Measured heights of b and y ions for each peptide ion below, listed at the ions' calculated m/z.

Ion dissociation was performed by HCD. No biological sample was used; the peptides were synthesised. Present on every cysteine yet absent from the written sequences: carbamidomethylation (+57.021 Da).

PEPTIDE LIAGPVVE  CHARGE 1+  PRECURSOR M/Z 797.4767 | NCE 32
m_z: 148.060 rel: 6 annotation: y1
m_z: 227.175 rel: 26 annotation: b2
m_z: 247.129 rel: 65 annotation: y2
m_z: 298.213 rel: 9 annotation: b3
m_z: 346.197 rel: 4 annotation: y3
m_z: 355.234 rel: 14 annotation: b4
m_z: 443.250 rel: 100 annotation: y4
m_z: 452.287 rel: 4 annotation: b5
m_z: 500.271 rel: 42 annotation: y5
m_z: 551.355 rel: 32 annotation: b6
m_z: 571.309 rel: 23 annotation: y6
m_z: 650.424 rel: 14 annotation: b7
m_z: 684.393 rel: 3 annotation: y7

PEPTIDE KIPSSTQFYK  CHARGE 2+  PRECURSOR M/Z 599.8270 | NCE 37
m_z: 147.113 rel: 12 annotation: y1
m_z: 242.186 rel: 17 annotation: b2
m_z: 310.176 rel: 12 annotation: y2
m_z: 457.245 rel: 20 annotation: y3
m_z: 479.237 rel: 24 annotation: y8 2+
m_z: 585.303 rel: 10 annotation: y4
m_z: 686.351 rel: 10 annotation: y5
m_z: 773.383 rel: 22 annotation: y6
m_z: 860.415 rel: 41 annotation: y7
m_z: 957.468 rel: 100 annotation: y8
m_z: 1070.552 rel: 2 annotation: y9

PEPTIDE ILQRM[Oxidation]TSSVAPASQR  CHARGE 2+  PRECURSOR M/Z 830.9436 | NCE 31
m_z: 175.119 rel: 100 annotation: y1
m_z: 558.299 rel: 100 annotation: y5
m_z: 629.337 rel: 50 annotation: y6
m_z: 902.469 rel: 100 annotation: y9
m_z: 1103.588 rel: 50 annotation: b10

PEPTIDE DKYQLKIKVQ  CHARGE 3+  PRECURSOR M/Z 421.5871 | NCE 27
m_z: 147.076 rel: 7 annotation: y1
m_z: 244.129 rel: 11 annotation: b2
m_z: 244.166 rel: 1 annotation: y4 2+
m_z: 246.145 rel: 4 annotation: y2
m_z: 268.129 rel: 2 annotation: b4 2+
m_z: 308.213 rel: 4 annotation: y5 2+
m_z: 364.755 rel: 3 annotation: y6 2+
m_z: 374.240 rel: 6 annotation: y3
m_z: 388.719 rel: 2 annotation: b6 2+
m_z: 407.193 rel: 5 annotation: b3
m_z: 428.784 rel: 5 annotation: y7 2+
m_z: 445.261 rel: 13 annotation: b7 2+
m_z: 487.324 rel: 20 annotation: y4
m_z: 509.308 rel: 11 annotation: b8 2+
m_z: 510.316 rel: 100 annotation: y8 2+
m_z: 535.251 rel: 10 annotation: b4
m_z: 558.842 rel: 12 annotation: b9 2+
m_z: 574.364 rel: 7 annotation: y9 2+
m_z: 615.419 rel: 9 annotation: y5
m_z: 648.335 rel: 8 annotation: b5
m_z: 728.503 rel: 6 annotation: y6
m_z: 776.430 rel: 3 annotation: b6
m_z: 856.561 rel: 1 annotation: y7
m_z: 889.514 rel: 2 annotation: b7

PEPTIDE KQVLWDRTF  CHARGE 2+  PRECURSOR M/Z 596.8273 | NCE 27
m_z: 166.086 rel: 8 annotation: y1
m_z: 257.161 rel: 12 annotation: b2
m_z: 267.134 rel: 2 annotation: y2
m_z: 356.229 rel: 20 annotation: b3
m_z: 423.235 rel: 16 annotation: y3
m_z: 463.764 rel: 6 annotation: b7 2+
m_z: 469.313 rel: 13 annotation: b4
m_z: 514.288 rel: 10 annotation: b8 2+
m_z: 532.780 rel: 5 annotation: y8 2+
m_z: 538.262 rel: 18 annotation: y4
m_z: 655.393 rel: 4 annotation: b5
m_z: 724.341 rel: 49 annotation: y5
m_z: 770.420 rel: 8 annotation: b6
m_z: 837.425 rel: 62 annotation: y6
m_z: 936.494 rel: 100 annotation: y7
m_z: 1064.552 rel: 65 annotation: y8

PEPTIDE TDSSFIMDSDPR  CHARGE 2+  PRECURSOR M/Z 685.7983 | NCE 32
m_z: 175.119 rel: 5 annotation: y1
m_z: 217.082 rel: 16 annotation: b2
m_z: 272.172 rel: 100 annotation: y2
m_z: 391.146 rel: 2 annotation: b4
m_z: 474.231 rel: 4 annotation: y4
m_z: 538.214 rel: 3 annotation: b5
m_z: 589.258 rel: 6 annotation: y5
m_z: 651.298 rel: 1 annotation: b6
m_z: 720.298 rel: 18 annotation: y6
m_z: 833.382 rel: 14 annotation: y7
m_z: 980.451 rel: 7 annotation: y8
m_z: 1067.483 rel: 4 annotation: y9
m_z: 1154.515 rel: 5 annotation: y10

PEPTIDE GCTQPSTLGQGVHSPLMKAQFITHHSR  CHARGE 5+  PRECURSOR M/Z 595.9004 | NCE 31
m_z: 175.119 rel: 24 annotation: y1
m_z: 218.059 rel: 74 annotation: b2
m_z: 262.151 rel: 18 annotation: y2
m_z: 319.107 rel: 12 annotation: b3
m_z: 319.162 rel: 6 annotation: y5 2+
m_z: 399.210 rel: 26 annotation: y3
m_z: 447.166 rel: 3 annotation: b4
m_z: 449.238 rel: 3 annotation: y7 2+
m_z: 513.267 rel: 6 annotation: y8 2+
m_z: 522.617 rel: 6 annotation: y13 3+
m_z: 536.269 rel: 26 annotation: y4
m_z: 548.786 rel: 26 annotation: y9 2+
m_z: 597.314 rel: 32 annotation: y15 3+
m_z: 612.833 rel: 12 annotation: y10 2+
m_z: 637.316 rel: 47 annotation: y5
m_z: 649.344 rel: 21 annotation: y17 3+
m_z: 678.354 rel: 18 annotation: y11 2+
m_z: 692.030 rel: 6 annotation: y18 3+
m_z: 711.037 rel: 100 annotation: y19 3+
m_z: 748.732 rel: 38 annotation: y20 3+
m_z: 750.401 rel: 35 annotation: y6
m_z: 782.415 rel: 44 annotation: y21 3+
m_z: 783.422 rel: 85 annotation: y13 2+
m_z: 811.425 rel: 59 annotation: y22 3+
m_z: 826.938 rel: 35 annotation: y14 2+
m_z: 843.776 rel: 47 annotation: y23 3+
m_z: 895.468 rel: 29 annotation: y15 2+
m_z: 897.469 rel: 21 annotation: y7
m_z: 905.448 rel: 6 annotation: b25 3+
m_z: 973.513 rel: 18 annotation: y17 2+
m_z: 1025.528 rel: 18 annotation: y8
m_z: 1066.052 rel: 12 annotation: y19 2+
m_z: 1096.565 rel: 6 annotation: y9

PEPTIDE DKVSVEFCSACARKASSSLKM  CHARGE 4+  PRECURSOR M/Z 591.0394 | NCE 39
m_z: 150.058 rel: 100 annotation: y1
m_z: 244.129 rel: 55 annotation: b2
m_z: 278.153 rel: 95 annotation: y2
m_z: 343.198 rel: 50 annotation: b3
m_z: 391.237 rel: 8 annotation: y3
m_z: 430.230 rel: 34 annotation: b4
m_z: 478.269 rel: 9 annotation: y4
m_z: 504.287 rel: 6 annotation: y9 2+
m_z: 529.298 rel: 43 annotation: b5
m_z: 539.805 rel: 8 annotation: y10 2+
m_z: 565.301 rel: 11 annotation: y5
m_z: 619.821 rel: 17 annotation: y11 2+
m_z: 652.333 rel: 9 annotation: y6
m_z: 655.339 rel: 23 annotation: y12 2+
m_z: 658.341 rel: 54 annotation: b6
m_z: 698.855 rel: 54 annotation: y13 2+
m_z: 723.371 rel: 6 annotation: y7
m_z: 778.871 rel: 46 annotation: y14 2+
m_z: 805.409 rel: 14 annotation: b7
m_z: 851.466 rel: 6 annotation: y8
m_z: 852.405 rel: 22 annotation: y15 2+
m_z: 916.926 rel: 11 annotation: y16 2+

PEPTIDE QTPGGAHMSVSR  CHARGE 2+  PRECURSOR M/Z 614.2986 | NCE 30
m_z: 175.119 rel: 8 annotation: y1
m_z: 230.114 rel: 11 annotation: b2
m_z: 262.151 rel: 1 annotation: y2
m_z: 358.679 rel: 4 annotation: y6 2+
m_z: 422.708 rel: 4 annotation: y8 2+
m_z: 448.251 rel: 6 annotation: y4
m_z: 451.219 rel: 6 annotation: y9 2+
m_z: 499.745 rel: 100 annotation: y10 2+
m_z: 550.269 rel: 9 annotation: y11 2+
m_z: 579.292 rel: 7 annotation: y5
m_z: 716.351 rel: 10 annotation: y6
m_z: 787.388 rel: 5 annotation: y7
m_z: 844.409 rel: 4 annotation: y8
m_z: 901.431 rel: 8 annotation: y9
m_z: 998.484 rel: 55 annotation: y10

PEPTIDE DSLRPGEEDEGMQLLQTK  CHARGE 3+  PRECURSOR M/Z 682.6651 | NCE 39
m_z: 147.113 rel: 100 annotation: y1
m_z: 203.066 rel: 22 annotation: b2
m_z: 248.160 rel: 50 annotation: y2
m_z: 376.219 rel: 20 annotation: y3
m_z: 472.251 rel: 54 annotation: b4
m_z: 489.303 rel: 31 annotation: y4
m_z: 602.387 rel: 20 annotation: y5
m_z: 626.326 rel: 9 annotation: b6
m_z: 730.446 rel: 17 annotation: y6
m_z: 755.368 rel: 22 annotation: b7
m_z: 884.411 rel: 22 annotation: b8
m_z: 918.508 rel: 13 annotation: y8
m_z: 999.438 rel: 39 annotation: b9
m_z: 1128.480 rel: 7 annotation: b10
m_z: 1185.502 rel: 22 annotation: b11

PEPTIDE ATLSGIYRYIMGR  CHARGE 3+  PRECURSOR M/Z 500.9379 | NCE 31
m_z: 173.092 rel: 12 annotation: b2
m_z: 175.119 rel: 6 annotation: y1
m_z: 363.181 rel: 2 annotation: y3
m_z: 479.750 rel: 6 annotation: y7 2+
m_z: 536.292 rel: 2 annotation: y8 2+
m_z: 564.803 rel: 36 annotation: y9 2+
m_z: 608.319 rel: 100 annotation: y10 2+
m_z: 639.328 rel: 2 annotation: y5
m_z: 664.861 rel: 99 annotation: y11 2+
m_z: 706.377 rel: 2 annotation: b7
m_z: 715.385 rel: 16 annotation: y12 2+

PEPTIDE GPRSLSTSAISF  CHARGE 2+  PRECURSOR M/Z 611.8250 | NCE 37
m_z: 166.086 rel: 66 annotation: y1
m_z: 253.118 rel: 47 annotation: y2
m_z: 311.183 rel: 3 annotation: b3
m_z: 393.709 rel: 3 annotation: b8 2+
m_z: 398.215 rel: 4 annotation: b4
m_z: 511.299 rel: 4 annotation: b5
m_z: 598.331 rel: 6 annotation: b6
m_z: 699.378 rel: 5 annotation: b7
m_z: 786.410 rel: 21 annotation: b8
m_z: 857.448 rel: 100 annotation: b9
m_z: 970.532 rel: 19 annotation: b10
m_z: 1057.564 rel: 3 annotation: b11

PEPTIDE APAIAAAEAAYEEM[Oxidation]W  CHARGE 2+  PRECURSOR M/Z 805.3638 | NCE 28
m_z: 169.097 rel: 18 annotation: b2
m_z: 205.097 rel: 58 annotation: y1
m_z: 240.134 rel: 30 annotation: b3
m_z: 352.133 rel: 100 annotation: y2
m_z: 353.218 rel: 39 annotation: b4
m_z: 424.255 rel: 38 annotation: b5
m_z: 481.175 rel: 17 annotation: y3
m_z: 495.293 rel: 44 annotation: b6
m_z: 566.330 rel: 24 annotation: b7
m_z: 610.218 rel: 5 annotation: y4
m_z: 695.372 rel: 46 annotation: b8
m_z: 766.409 rel: 51 annotation: b9
m_z: 773.281 rel: 8 annotation: y5
m_z: 837.446 rel: 60 annotation: b10
m_z: 844.318 rel: 5 annotation: y6
m_z: 915.355 rel: 3 annotation: y7
m_z: 1000.510 rel: 19 annotation: b11
m_z: 1129.552 rel: 15 annotation: b12
m_z: 1257.509 rel: 2 annotation: y11
m_z: 1258.595 rel: 12 annotation: b13
m_z: 1405.630 rel: 5 annotation: b14